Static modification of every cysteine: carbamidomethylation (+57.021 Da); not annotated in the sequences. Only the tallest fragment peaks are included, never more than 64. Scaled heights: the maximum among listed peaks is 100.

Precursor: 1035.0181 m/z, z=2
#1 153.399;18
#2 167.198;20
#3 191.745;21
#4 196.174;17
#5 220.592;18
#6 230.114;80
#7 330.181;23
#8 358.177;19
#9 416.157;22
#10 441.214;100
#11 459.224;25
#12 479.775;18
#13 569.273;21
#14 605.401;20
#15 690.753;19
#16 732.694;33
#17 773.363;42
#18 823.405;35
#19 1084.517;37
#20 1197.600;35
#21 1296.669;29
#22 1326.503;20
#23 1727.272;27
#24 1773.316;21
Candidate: (pyro)-QFVTQWVIFNPDHNVNK (prob. 90%)
Modifications: cyclisation to pyroglutamate on the N-terminus; Monoisotopic mass: 2068.0167 Da; Precursor mass error: +2.4 ppm; Explained intensity: 62%; Cleavages seen: 6 of 16; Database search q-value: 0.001
Ions assigned:
m/z 230.11: TQ internal
m/z 330.18: a3
m/z 358.18: b3
m/z 441.21: b4-H2O
m/z 459.22: b4
m/z 569.27: b5-H2O
m/z 773.36: b6
m/z 823.41: y7
m/z 1084.52: y9
m/z 1197.60: y10
m/z 1296.67: y11

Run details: enzyme=trypsin. The experiment used Q Exactive as its mass spectrometer.